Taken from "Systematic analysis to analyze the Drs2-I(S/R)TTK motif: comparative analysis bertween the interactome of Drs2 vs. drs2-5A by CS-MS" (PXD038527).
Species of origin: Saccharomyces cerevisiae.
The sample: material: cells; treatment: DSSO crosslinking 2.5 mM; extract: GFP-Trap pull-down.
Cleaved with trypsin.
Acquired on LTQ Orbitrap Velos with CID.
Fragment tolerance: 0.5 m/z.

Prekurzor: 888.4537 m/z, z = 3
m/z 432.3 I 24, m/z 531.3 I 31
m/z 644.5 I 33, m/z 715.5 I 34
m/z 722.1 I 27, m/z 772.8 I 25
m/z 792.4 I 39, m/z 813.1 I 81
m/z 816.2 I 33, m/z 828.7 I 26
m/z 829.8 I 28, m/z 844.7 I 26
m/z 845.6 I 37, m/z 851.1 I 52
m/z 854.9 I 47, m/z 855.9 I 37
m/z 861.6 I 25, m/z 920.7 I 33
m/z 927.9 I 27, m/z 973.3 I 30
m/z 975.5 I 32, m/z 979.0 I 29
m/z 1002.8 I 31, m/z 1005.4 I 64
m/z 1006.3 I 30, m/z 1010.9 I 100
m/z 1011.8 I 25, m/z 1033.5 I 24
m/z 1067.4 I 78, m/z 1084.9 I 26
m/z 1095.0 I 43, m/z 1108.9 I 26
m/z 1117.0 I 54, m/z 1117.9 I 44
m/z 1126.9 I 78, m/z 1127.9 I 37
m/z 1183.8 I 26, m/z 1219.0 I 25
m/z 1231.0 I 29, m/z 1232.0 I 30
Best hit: INALNEHQLSTHDM(ox)NTLALVIDGK
Conf.: 0.98
Modified residues: oxidation on M14
Precursor error: +0.3 ppm
Intensity explained: 58%
Backbone bonds with an ion: 15 of 23
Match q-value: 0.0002
Species: Saccharomyces cerevisiae
Order not shown by the fragments: A3-L4, N5-E6, H12-T16, I21-D22, G23-K24
Fragment annotation:
m/z 432.3: y4
m/z 531.3: y5
m/z 644.5: y6
m/z 715.5: y7
m/z 722.1: y13²⁺
m/z 772.8: y14²⁺
m/z 792.4: b7
m/z 813.1: y22³⁺
m/z 816.2: y15²⁺
m/z 828.7: y8
m/z 851.1: y23³⁺
m/z 920.7: b8
m/z 1005.4: y18²⁺
m/z 1010.9: b18²⁺
m/z 1033.5: b9
m/z 1067.4: b19²⁺
m/z 1117.0: b20²⁺
m/z 1126.9: y20²⁺
m/z 1219.0: y22²⁺
m/z 1231.0: b22²⁺